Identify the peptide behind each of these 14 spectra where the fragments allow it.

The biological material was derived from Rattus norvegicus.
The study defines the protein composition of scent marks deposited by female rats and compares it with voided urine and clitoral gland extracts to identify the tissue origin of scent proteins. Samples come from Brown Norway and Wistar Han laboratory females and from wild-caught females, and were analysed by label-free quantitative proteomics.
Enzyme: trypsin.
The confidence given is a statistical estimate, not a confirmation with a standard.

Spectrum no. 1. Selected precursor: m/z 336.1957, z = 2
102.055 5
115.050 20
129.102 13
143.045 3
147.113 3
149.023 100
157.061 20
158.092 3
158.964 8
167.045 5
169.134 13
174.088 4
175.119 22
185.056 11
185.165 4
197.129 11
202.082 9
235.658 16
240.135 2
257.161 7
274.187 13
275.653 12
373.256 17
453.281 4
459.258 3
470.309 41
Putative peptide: GGSPVVR
Confidence in the match: possible, 45%
Other candidates: GGSVPVR, unlikely, 30%; something unlisted, unlikely, 25%
Two adjacent residues could be the other way round.
Matched peaks (top candidate):
  175.12 y(1)
  274.19 y(2)
  373.26 y(3)
  470.31 y(4)
  235.66 y(4)^2+
  115.05 b(2)
  202.08 b(3)
  158.09 y(1)-17
  257.16 y(2)-17
  453.28 y(4)-17
  174.09 a(3)
  169.13 int PV-28
  197.13 int PV

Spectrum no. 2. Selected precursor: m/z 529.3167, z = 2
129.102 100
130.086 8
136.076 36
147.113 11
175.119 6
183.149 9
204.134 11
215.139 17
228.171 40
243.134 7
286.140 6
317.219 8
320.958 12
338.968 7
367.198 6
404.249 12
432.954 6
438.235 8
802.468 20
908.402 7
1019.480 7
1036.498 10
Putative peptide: KVPETSVLGK
Confidence in the match: probable, 85%
Other candidates: something unlisted, unlikely, 15%
Matched peaks:
  147.11 y(1)
  204.13 y(2)
  317.22 y(3)
  228.17 b(2)
  129.10 y(1)-18
  130.09 y(1)-17

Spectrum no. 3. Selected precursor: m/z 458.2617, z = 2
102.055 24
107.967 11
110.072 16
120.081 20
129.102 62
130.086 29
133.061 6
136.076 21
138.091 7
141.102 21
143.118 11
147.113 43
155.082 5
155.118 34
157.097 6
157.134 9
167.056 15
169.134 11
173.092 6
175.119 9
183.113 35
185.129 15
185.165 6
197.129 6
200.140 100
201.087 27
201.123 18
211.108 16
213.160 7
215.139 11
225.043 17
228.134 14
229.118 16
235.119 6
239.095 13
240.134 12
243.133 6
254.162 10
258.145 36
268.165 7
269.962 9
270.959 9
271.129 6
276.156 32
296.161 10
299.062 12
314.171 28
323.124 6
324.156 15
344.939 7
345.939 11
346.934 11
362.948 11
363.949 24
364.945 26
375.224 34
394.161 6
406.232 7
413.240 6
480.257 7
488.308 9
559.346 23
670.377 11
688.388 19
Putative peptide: NLEAIVQ(+0.98)K
Confidence in the match: confident, 99%
Matched peaks:
  147.11 y(1)
  276.16 y(2)
  375.22 y(3)
  488.31 y(4)
  559.35 y(5)
  688.39 y(6)
  228.13 b(2)
  129.10 y(1)-18
  130.09 y(1)-17
  258.15 y(2)-18
  670.38 y(6)-18
  211.11 b(2)-17
  200.14 a(2)
  296.16 int LEA-18
  314.17 int LEA
  413.24 int EAIV
  102.06 imm. E

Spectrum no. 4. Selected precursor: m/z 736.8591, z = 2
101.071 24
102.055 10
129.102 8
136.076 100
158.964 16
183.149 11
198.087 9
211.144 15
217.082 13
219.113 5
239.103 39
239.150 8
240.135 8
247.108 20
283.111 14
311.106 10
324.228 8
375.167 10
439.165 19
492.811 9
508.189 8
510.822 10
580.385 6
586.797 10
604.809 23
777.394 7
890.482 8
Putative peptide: M(+15.99)YQKPIIQSEYG
Confidence in the match: probable, 85%
Other candidates: something unlisted, unlikely, 15%
Matched peaks:
  239.10 y(2)
  311.11 b(2)
  439.17 b(3)
  777.39 b(6)
  890.48 b(7)
  247.11 b(2)-64
  375.17 b(3)-64
  283.11 a(2)
  183.15 int PI-28
  211.14 int PI
  217.08 int SE
  324.23 int PII
  101.07 imm. Q
  102.06 imm. E
  136.08 imm. Y

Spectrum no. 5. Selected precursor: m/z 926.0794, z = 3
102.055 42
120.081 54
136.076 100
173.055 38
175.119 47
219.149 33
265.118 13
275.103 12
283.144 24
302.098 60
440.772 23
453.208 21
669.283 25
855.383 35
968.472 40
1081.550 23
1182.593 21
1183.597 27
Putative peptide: DGEYFVEYDGGNTFTILK(+58.01)TDYDR
Confidence in the match: possible, 40%
Other candidates: something unlisted, possible, 60%
Matched peaks:
  175.12 y(1)
  453.21 y(3)
  669.28 y(5)
  855.38 y(6)
  968.47 y(7)
  1081.55 y(8)
  1182.59 y(9)
  173.06 b(2)
  302.10 b(3)
  102.06 imm. E
  120.08 imm. F
  136.08 imm. Y
  1183.60 y(9) iso1

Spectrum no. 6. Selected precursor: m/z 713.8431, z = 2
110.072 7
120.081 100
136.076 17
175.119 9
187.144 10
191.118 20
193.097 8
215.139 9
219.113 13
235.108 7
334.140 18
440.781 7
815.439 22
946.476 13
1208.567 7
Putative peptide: FADFMTNQSPLR
Confidence in the match: probable, 90%
Matched peaks:
  175.12 y(1)
  815.44 y(7)
  946.48 y(8)
  1208.57 y(10)
  219.11 b(2)
  334.14 b(3)
  191.12 a(2)
  120.08 imm. F

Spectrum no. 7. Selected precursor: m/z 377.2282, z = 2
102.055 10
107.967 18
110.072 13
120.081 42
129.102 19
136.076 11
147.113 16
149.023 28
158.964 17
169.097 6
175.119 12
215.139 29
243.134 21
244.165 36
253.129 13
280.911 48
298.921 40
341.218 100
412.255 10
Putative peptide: IEVAPPK
Confidence in the match: confident, 98%
Matched peaks:
  147.11 y(1)
  244.17 y(2)
  341.22 y(3)
  412.26 y(4)
  243.13 b(2)
  129.10 y(1)-18
  215.14 a(2)
  169.10 int AP
  102.06 imm. E

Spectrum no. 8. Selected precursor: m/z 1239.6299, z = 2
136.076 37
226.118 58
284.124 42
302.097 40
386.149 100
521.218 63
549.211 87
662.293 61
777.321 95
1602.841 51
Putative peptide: PGAC(+57.02)YIDVPADLVTLQESTTSIK
Confidence in the match: probable, 90%
Matched peaks:
  1602.84 y(15)
  226.12 b(3)
  386.15 b(4)
  549.21 b(5)
  662.29 b(6)
  777.32 b(7)
  521.22 a(5)
  284.12 int PAD
  136.08 imm. Y

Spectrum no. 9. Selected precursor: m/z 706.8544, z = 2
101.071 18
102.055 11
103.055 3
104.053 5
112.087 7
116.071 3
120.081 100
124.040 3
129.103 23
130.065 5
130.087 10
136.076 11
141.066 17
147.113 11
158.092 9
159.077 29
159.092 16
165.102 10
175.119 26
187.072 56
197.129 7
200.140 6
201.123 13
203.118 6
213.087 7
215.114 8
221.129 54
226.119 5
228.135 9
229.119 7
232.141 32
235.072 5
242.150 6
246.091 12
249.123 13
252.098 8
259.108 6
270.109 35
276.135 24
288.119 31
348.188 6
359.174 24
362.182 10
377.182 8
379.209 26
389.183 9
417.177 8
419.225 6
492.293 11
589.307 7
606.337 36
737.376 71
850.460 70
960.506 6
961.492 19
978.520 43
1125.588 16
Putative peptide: GETFQLMNLFGR
Confidence in the match: confident, 99%
Matched peaks:
  175.12 y(1)
  232.14 y(2)
  379.21 y(3)
  492.29 y(4)
  606.34 y(5)
  737.38 y(6)
  850.46 y(7)
  978.52 y(8)
  1125.59 y(9)
  187.07 b(2)
  288.12 b(3)
  158.09 y(1)-17
  215.11 y(2)-17
  362.18 y(3)-17
  589.31 y(5)-17
  961.49 y(8)-17
  270.11 b(3)-18
  417.18 b(4)-18
  159.08 a(2)
  200.14 int NL-28
  221.13 int TF-28
  228.14 int NL
  242.15 int QL
  246.09 int MN
  249.12 int TF
  276.14 int FQ
  359.17 int LMN
  377.18 int TFQ
  101.07 imm. Q
  102.06 imm. E
  104.05 imm. M
  112.09 imm. R-17
  120.08 imm. F

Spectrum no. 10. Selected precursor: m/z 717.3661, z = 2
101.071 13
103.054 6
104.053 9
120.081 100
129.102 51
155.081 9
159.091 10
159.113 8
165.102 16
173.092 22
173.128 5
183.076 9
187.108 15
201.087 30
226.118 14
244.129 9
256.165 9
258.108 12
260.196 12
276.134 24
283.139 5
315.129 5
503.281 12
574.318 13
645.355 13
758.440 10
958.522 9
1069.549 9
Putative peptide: EAFQEALAAAGDKL
Confidence in the match: confident, 99%
Matched peaks:
  260.20 y(2)
  503.28 y(5)
  574.32 y(6)
  645.36 y(7)
  758.44 y(8)
  958.52 y(10)
  201.09 b(2)
  1069.55 y(11)-17
  183.08 b(2)-18
  173.09 a(2)
  244.13 int DK
  256.17 int ALA
  258.11 int QE
  276.13 int FQ
  315.13 int AAGD
  101.07 imm. Q
  120.08 imm. F

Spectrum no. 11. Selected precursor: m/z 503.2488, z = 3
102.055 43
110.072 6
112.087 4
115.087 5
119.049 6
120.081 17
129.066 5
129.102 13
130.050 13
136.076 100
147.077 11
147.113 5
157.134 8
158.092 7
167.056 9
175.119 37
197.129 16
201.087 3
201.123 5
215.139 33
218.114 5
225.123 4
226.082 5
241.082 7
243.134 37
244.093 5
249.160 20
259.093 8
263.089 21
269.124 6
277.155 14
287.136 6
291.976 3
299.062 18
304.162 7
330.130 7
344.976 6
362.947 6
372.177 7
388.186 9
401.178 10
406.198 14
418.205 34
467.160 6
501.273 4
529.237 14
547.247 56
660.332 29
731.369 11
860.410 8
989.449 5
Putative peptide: ELYLEEALQ(+0.98)NER
Confidence in the match: confident, 99%
Matched peaks:
  175.12 y(1)
  304.16 y(2)
  418.21 y(3)
  547.25 y(4)
  660.33 y(5)
  731.37 y(6)
  860.41 y(7)
  989.45 y(8)
  243.13 b(2)
  406.20 b(3)
  158.09 y(1)-17
  287.14 y(2)-17
  401.18 y(3)-17
  529.24 y(4)-18
  225.12 b(2)-18
  388.19 b(3)-18
  501.27 b(4)-18
  102.06 a(1)
  215.14 a(2)
  201.09 int EA
  241.08 int EE-18
  244.09 int Q(+0.98)N
  249.16 int LY-28
  259.09 int EE
  277.16 int LY
  330.13 int EEA
  372.18 int LEE
  112.09 imm. R-17
  136.08 imm. Y

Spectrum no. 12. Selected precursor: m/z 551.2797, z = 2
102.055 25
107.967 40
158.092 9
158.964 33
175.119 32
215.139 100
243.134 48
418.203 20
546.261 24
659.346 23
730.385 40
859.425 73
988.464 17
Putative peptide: LEEALQNER
Confidence in the match: confident, 99%
Matched peaks:
  175.12 y(1)
  418.20 y(3)
  546.26 y(4)
  659.35 y(5)
  730.39 y(6)
  859.43 y(7)
  988.46 y(8)
  243.13 b(2)
  158.09 y(1)-17
  215.14 a(2)
  102.06 imm. E

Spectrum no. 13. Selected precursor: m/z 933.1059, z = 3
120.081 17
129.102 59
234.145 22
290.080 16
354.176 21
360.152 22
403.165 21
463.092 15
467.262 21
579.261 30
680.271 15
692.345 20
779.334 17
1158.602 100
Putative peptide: GSNTC(+57.02)ELVFEDC(+57.02)KVPAANILSQ(+0.98)ESK
Confidence in the match: possible, 55%
Other candidates: something unlisted, possible, 45%
Matched peaks:
  234.15 y(2)
  579.26 y(5)
  692.35 y(6)
  1158.60 y(11)
  360.15 b(4)
  129.10 y(1)-18
  290.08 int C(+57.02)E
  354.18 int PAAN
  403.17 int C(+57.02)EL
  467.26 int PAANI
  120.08 imm. F

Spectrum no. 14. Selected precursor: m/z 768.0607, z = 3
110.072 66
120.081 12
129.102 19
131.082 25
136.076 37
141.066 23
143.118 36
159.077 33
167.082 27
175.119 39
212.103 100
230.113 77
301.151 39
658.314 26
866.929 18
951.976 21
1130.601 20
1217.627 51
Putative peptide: ASAAVGLSYGAHSN(+0.98)LC(+57.02)INQIVR
Confidence in the match: unlikely, 35%
Other candidates: ASAAVGLSYGAHSNLC(+57.02)INQ(+0.98)IVR, unlikely, 30%; ASAAVGLSYGAHSNLC(+57.02)IN(+0.98)QIVR, unlikely, 20%
The doubt is over which residue is modified.
Matched peaks (top candidate):
  175.12 y(1)
  1130.60 y(9)
  1217.63 y(10)
  866.93 y(15)^2+
  951.98 y(17)^2+
  159.08 b(2)
  230.11 b(3)
  301.15 b(4)
  141.07 b(2)-18
  212.10 b(3)-18
  131.08 a(2)
  110.07 imm. H
  136.08 imm. Y